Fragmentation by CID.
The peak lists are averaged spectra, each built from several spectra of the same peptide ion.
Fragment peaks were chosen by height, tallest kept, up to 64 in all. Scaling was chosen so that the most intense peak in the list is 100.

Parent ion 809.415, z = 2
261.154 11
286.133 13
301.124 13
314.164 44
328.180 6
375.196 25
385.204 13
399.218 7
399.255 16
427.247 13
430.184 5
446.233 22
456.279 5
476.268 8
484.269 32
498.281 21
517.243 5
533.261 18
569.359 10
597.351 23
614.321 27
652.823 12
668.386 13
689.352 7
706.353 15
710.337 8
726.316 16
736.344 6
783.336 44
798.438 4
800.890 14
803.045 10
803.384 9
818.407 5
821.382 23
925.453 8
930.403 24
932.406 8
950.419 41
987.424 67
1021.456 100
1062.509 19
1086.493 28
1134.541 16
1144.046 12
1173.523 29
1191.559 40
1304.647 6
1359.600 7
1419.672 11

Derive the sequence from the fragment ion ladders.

The precursor appears at m/z 809.415 with charge 2+; its neutral mass is 1616.815 Da.

y series read C-terminus first; origin at water plus a proton (19.018):
y? 476.268: +457.250 = a stretch of undetermined residues
y? 706.353: +230.085 = a gap that could be E + T
y? 821.382: +115.029 = D
y? 950.419: +129.037 = E
y? 1021.456: +71.037 = A
y? 1134.541: +113.085 = L/I
y? 1191.559: +57.018 = G
y? 1304.647: +113.088 = L/I
y? 1419.672: +115.025 = D
How far from the last y ion to MH+? 198.15 = a gap consistent with V + V

b-ion series, N-terminus onward, starting at 1.007 (a proton):
b? 314.164: +313.157 = a stretch of undetermined residues
b? 427.247: +113.083 = L/I
b? 484.269: +57.022 = G
b? 597.351: +113.082 = L/I
b? 668.386: +71.035 = A

Combined: [gap 198.15]DLGLAED[gap 230.085][gap 457.250]. These steps give only the mass of each gap. L = Leu or Ile.

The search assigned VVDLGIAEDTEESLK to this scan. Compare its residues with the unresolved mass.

198.15 Da is VV, whose residues add up to 198.137.
230.085 Da is TE, whose residues add up to 230.090.
457.250 Da is ESLK, whose residues add up to 457.254.
Whole peptide: calculated 1616.814 Da, measured 1616.815.

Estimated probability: 0.99
Matched peaks: 286.133 is DLG internal, 314.164 is b3, 328.180 is VDL internal, 385.204 is VDLG internal, 399.218 is DLGI internal, 399.255 is a4, 427.247 is b4, 456.279 is a5, 476.268 is y4, 484.269 is b5, 569.359 is a6, 597.351 is b6, 652.823 is y12^2, 668.386 is b7, 706.353 is y6, 710.337 is y13^2, 800.890 is precursor-17^2, 803.384 is y7-18, 821.382 is y7, 932.406 is y8-18, 950.419 is y8, 1021.456 is y9, 1134.541 is y10, 1191.559 is y11, 1304.647 is y12, 1419.672 is y13